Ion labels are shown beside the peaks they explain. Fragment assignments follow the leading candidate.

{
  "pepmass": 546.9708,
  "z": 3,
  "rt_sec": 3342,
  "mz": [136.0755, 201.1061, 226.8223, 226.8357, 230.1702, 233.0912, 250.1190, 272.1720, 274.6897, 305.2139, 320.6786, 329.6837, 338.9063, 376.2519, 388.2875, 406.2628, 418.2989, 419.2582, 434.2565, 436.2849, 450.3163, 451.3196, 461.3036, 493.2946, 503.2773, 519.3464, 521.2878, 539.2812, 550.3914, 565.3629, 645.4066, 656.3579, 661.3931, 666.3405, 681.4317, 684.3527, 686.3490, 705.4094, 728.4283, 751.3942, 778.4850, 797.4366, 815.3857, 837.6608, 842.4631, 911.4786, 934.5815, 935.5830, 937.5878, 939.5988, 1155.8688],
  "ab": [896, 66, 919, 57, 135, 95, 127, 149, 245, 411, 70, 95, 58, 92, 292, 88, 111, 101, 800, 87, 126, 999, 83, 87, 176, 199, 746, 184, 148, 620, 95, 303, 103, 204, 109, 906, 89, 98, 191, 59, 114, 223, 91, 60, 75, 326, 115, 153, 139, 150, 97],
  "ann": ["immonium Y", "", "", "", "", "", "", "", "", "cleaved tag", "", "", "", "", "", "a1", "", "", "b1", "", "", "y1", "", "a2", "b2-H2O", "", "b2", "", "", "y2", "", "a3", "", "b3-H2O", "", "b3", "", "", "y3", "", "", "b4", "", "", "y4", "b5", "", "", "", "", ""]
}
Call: (tmtpro)-ESYLNYNK(tmtpro) [99%]
Modifications: a TMTpro tag on the N-terminus and a TMTpro tag on K8
Mass error: -0.3 ppm
Protein match: Pyruvate carboxylase (Bd3861, Q6MGR3)
Taxon: Bdellovibrio bacteriovorus
Observed mass: 1637.891 Da
Order taken from the database: none

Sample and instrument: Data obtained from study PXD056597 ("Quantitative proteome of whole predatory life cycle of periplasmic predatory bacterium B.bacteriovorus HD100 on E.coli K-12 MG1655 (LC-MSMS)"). The sample originates from Bdellovibrio bacteriovorus HD100. Experimental condition: strain: HD100 and K-12 MG1655; material: cell pellet; genotype: wild type; medium: Ca/HEPES buffer. Proteins were cut into peptides with trypsin. Instrument | Orbitrap Fusion Lumos.